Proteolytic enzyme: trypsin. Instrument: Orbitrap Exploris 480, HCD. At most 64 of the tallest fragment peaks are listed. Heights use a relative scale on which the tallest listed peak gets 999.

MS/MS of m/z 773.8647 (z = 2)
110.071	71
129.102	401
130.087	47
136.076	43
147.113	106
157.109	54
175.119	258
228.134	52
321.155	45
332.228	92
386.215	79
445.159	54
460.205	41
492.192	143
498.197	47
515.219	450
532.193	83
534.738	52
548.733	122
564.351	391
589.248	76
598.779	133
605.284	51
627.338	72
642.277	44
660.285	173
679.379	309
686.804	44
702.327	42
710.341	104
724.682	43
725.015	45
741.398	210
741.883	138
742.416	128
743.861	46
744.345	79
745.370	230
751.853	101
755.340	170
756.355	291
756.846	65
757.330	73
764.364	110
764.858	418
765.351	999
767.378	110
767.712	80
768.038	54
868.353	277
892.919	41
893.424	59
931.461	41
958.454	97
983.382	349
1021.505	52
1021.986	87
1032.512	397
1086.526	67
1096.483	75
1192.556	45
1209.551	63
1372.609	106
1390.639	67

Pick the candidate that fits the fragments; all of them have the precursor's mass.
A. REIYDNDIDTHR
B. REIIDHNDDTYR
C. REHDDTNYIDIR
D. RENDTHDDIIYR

Answer: D

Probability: 0.99
Peak annotations: 765.351 (prec-NH3²⁺), 515.219 (b4), 764.858 (prec-H2O²⁺), 1032.512 (y8), 564.351 (y4), 983.382 (b8), 679.379 (y5), 868.353 (b7), 175.119 (y1), 492.192 (b8²⁺), 548.733 (b9²⁺), 1372.609 (b11), 1096.483 (b9), 110.071 (immonium H), 1390.639 (y11), 1209.551 (b10), 157.109 (y1-H2O), 605.284 (b10²⁺), 498.197 (b4-NH3), 321.155 (y2-NH3), 686.804 (b11²⁺), 136.076 (immonium Y), 931.461 (y7)